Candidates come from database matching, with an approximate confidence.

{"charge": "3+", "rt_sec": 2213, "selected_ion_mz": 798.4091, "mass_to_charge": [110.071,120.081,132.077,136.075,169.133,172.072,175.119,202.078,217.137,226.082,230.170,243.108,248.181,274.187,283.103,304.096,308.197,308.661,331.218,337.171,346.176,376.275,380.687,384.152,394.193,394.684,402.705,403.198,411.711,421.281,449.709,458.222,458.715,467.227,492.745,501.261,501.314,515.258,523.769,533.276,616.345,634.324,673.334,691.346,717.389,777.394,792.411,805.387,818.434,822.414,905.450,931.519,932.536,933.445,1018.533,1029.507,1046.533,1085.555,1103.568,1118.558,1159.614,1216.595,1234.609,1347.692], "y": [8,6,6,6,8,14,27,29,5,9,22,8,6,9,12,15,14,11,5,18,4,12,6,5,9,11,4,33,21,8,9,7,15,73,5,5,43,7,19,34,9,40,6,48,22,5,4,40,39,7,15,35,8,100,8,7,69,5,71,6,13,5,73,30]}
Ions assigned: 175.119 [y1 +R], 274.187 [y2 +V], 501.314 [y4 +NL], 616.345 [y5 +D], 717.389 [y6 +T], 818.434 [y7 +T], 931.519 [y8 +L], 1103.568 [y10 +GD], 1234.609 [y11 +M], 331.218 [b1 +[TMT6plex]-T], 533.276 [b3 +SD], 634.324 [b4 +T], 691.346 [b5 +G], 805.387 [b6 +N], 933.445 [b7 +Q], 1046.533 [b8 +L], 1159.614 [b9 +I], 1085.555 [y10-H2O], 1216.595 [y11-H2O], 673.334 [b5-H2O], 1029.507 [b8-NH3], 777.394 [a6], 905.450 [a7], 1018.533 [a8], 792.411 [precursor-H2O+++], 172.072 [internal-GN], 243.108 [internal-NQ], 304.096 [internal-MGD], 230.170 [tag ion]
Suggested sequence: [TMT6plex]-TSDTGNQLIMGDLTTDNLVR
Certainty: probable
Alternative assignments: [TMT6plex]-TSDTGNQLIMDGLTTDNLVR - unlikely
Intensity explained: 64% | Bond coverage: 16 of 19 | Source protein: RagB/SusD family nutrient uptake outer membrane protein (EU348_04205, A0A411DJG9)

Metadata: The sample was sourced from Chryseobacterium sp. P567. Proteolysis was carried out with trypsin. Fragmentation by HCD; spectra measured on Orbitrap Exploris 480.